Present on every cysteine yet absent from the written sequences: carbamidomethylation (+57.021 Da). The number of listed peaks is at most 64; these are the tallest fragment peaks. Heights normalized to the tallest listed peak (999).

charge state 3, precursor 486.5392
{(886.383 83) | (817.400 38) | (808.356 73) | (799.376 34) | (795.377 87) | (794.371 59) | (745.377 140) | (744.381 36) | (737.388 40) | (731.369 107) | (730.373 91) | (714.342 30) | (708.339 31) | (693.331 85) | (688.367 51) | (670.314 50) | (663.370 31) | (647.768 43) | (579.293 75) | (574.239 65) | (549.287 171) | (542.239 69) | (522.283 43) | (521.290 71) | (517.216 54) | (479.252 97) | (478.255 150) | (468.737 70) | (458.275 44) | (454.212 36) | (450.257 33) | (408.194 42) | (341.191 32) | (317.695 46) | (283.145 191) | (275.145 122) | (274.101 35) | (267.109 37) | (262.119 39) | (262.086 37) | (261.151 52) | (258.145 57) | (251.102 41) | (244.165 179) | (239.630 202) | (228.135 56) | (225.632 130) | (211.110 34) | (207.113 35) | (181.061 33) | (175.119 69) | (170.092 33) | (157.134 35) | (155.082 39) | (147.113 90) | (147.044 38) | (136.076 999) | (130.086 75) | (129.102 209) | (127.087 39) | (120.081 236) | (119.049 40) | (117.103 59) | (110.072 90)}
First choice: YFNM[Oxidation]SEHEEQK
Probability: 99%
PTMs: oxidation on M4
Calculated monoisotopic mass: 1456.5929 Da
Intensity explained: 42%
Bond coverage: 6 of 10
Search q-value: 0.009
Protein match: Protein PET117, mitochondrial (PET117, Q02771)
Location: 68-78
Taxon: Saccharomyces cerevisiae
Neutral mass: 1456.596 Da
Peak identities:
147.113  y(1)
670.314  y(5)
886.383  y(7)
517.216  y(8)(2+)
574.239  y(9)(2+)
647.768  y(10)(2+)
129.102  y(1)-18
130.086  y(1)-17
258.145  y(2)-17
542.239  y(9)-64(2+)
283.145  a(2)
110.072  immonium H
120.081  immonium F
136.076  immonium Y
Likely co-fragmented peptide: RPSHAISEGLNM[Oxidation]K (3+, m/z 485.92): b(3) 341.191, b(4) 478.255, b(5) 549.287, y(7) 794.371

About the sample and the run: organism=Saccharomyces cerevisiae. Recorded for this sample: material: mitochondria. The protease used was trypsin. Acquisition was done on Orbitrap Exploris 480.